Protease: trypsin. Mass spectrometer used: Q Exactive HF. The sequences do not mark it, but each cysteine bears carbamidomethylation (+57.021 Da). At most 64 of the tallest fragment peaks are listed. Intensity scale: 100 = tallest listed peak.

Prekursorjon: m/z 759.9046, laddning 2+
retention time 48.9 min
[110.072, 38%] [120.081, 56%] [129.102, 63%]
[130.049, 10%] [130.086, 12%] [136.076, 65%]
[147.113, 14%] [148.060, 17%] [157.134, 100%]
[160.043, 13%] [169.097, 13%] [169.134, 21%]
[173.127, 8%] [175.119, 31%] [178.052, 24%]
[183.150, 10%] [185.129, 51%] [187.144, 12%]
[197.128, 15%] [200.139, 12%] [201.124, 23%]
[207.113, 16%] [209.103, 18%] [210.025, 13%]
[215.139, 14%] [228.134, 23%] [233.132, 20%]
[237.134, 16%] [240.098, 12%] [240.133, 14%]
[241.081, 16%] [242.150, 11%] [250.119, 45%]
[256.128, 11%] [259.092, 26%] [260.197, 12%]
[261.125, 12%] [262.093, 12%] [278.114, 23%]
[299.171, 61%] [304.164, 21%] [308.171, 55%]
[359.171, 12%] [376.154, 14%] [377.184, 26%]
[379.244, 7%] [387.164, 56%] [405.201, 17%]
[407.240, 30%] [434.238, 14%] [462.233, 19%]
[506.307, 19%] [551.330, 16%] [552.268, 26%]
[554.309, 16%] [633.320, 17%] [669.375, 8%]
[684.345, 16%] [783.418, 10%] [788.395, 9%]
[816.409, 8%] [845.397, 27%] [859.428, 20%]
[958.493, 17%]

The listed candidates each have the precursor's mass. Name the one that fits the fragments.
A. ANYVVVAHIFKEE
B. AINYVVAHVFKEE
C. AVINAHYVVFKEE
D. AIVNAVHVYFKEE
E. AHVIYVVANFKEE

The answer is B. Looking at matched b and y ions, we get 3 for A, 9 for B, 3 for C, 4 for D and 5 for E.

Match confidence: 0.99
Marked peaks: 148.060 -> y1 +E, 405.201 -> y3 +KE, 552.268 -> y4 +F, 788.395 -> y6 +HV, 859.428 -> y7 +A, 958.493 -> y8 +V, 185.129 -> b2 +AI, 299.171 -> b3 +N, 462.233 -> b4 +Y, 130.049 -> y1-H2O, 259.092 -> y2-H2O, 633.320 -> y5-H2O, 157.134 -> a2, 434.238 -> a4, 308.171 -> int. VAH, 377.184 -> int. NYV, 407.240 -> int. VVAH, 110.072 -> imm H, 120.081 -> imm F, 136.076 -> imm Y